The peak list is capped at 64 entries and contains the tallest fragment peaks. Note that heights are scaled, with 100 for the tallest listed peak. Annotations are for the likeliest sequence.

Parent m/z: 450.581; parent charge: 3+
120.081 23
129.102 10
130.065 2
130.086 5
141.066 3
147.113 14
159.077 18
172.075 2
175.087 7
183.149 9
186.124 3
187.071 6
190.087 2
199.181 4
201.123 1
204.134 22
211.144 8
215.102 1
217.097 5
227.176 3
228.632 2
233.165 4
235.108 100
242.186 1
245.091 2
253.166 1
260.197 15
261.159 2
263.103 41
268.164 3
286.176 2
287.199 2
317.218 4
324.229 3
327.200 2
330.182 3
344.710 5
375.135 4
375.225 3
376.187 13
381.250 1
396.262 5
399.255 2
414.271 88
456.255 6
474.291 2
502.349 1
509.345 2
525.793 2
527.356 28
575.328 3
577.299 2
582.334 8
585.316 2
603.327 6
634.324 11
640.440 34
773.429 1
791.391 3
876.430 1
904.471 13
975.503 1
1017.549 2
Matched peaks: 120.08 is immonium F, 129.10 is y1-H2O, 130.09 is y1-NH3, 147.11 is y1, 159.08 is a2, 187.07 is b2, 228.63 is b4++, 242.19 is y2-H2O, 260.20 is y2, 375.14 is GCVD internal, 375.23 is y3, 456.26 is b4, 474.29 is y4, 525.79 is y9++, 575.33 is a5, 577.30 is y5, 582.33 is y10++, 585.32 is b5-H2O, 603.33 is b5, 634.32 is y6, 773.43 is b7, 876.43 is b8, 975.50 is b9
Putative peptide: DALRFLGCVDIK
Conf.: 99%
Other possibilities: none found
Formula: C60H100N16O17S
Theoretical neutral mass: 1348.7173 Da
Matched intensity: 25%
Backbone bonds with an ion: 10 of 11
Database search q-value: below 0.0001
Precursor neutral mass: 1348.721 Da
Order not fixed by the main ion series: D1-A2

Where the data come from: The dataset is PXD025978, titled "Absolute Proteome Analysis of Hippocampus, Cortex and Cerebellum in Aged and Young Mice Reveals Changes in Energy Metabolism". Sample source (organism): Mus musculus. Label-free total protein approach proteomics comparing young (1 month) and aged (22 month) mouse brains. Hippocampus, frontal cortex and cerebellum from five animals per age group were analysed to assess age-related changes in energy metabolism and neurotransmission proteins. The sample: strain: C57BL/10J; extract: SDS lysate, MED FASP LysC and trypsin digest. The proteins were cleaved with trypsin. Mass spectrometer: Q Exactive HF. Fragmentation method: HCD.